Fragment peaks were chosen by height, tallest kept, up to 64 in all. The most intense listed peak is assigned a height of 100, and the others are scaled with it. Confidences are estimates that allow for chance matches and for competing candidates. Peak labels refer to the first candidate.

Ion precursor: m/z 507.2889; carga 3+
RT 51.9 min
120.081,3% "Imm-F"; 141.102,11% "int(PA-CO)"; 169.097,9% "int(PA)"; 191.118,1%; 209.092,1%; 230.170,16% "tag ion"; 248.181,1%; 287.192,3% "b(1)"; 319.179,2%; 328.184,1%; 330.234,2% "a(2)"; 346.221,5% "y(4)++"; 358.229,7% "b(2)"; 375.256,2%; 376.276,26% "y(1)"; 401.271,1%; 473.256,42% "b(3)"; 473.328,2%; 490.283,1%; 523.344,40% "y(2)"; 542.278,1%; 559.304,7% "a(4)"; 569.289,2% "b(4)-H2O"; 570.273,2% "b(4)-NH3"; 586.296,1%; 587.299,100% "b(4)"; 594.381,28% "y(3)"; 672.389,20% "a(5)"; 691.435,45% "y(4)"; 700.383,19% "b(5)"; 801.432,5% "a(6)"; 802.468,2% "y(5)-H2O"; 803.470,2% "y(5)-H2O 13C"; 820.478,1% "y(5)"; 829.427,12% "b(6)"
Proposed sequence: (+229.16)-GADNIEPAFK(+229.16)
Confidence in the match: 99%
Formula: C63[13C]8H112N14[15N]2O20 | Precursor error: +0.1 ppm | Intensity explained: 96% | Backbone bonds with an ion: 9 of 9 | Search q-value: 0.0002 | Source protein: RE37995p (mIF2, Q8MS23) | Position in protein: 101-110 | Protein's organism: Drosophila melanogaster | Measured neutral mass: 1518.845 Da | Order taken from the database: none

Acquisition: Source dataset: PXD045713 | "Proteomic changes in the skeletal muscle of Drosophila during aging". In terms of species, the sample is from Drosophila melanogaster. Conditions of this sample: run type: fraction series; strain: w1118; material: thorax (skeletal muscle), male; mixed conditions: age 1 week and 8 weeks; fraction: 11. For digestion, trypsin was used. Tandem mass spectra were obtained on Orbitrap Fusion by means of HCD fragmentation.